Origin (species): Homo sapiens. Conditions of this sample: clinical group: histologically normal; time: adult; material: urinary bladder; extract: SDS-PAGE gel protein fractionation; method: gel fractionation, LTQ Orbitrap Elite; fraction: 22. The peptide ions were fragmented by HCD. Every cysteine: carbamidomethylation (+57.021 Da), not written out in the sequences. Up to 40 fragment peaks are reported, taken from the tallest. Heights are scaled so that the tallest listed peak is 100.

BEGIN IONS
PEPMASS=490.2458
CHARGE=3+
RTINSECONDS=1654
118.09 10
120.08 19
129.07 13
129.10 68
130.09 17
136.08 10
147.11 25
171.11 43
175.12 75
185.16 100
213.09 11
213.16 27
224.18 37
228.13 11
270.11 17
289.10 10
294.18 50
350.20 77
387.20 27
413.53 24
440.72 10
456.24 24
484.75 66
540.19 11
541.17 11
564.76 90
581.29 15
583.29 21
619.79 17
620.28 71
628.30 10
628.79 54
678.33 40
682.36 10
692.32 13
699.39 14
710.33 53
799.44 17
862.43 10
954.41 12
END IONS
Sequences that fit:
  IVQCGPDVGRPDR [90%]
Modifications: only the fixed ones
Error: -6.6 ppm
Protein match: Transgelin (TAGLN, Q01995)
Residues: 35-47
Assigned peaks: 175.12 (y1), 185.16 (a2), 213.09 (internal-PD), 213.16 (b2), 228.13 (internal-VQ), 270.11 (internal-GPD), 289.10 (internal-QC), 350.20 (y6^2+), 387.20 (y3), 456.24 (y8^2+), 484.75 (y9^2+), 564.76 (y10^2+), 581.29 (b11-H2O^2+), 583.29 (y5-NH3), 619.79 (y11-H2O^2+), 620.28 (y11-NH3^2+), 628.79 (y11^2+), 678.33 (y12^2+), 682.36 (y6-NH3), 699.39 (y6)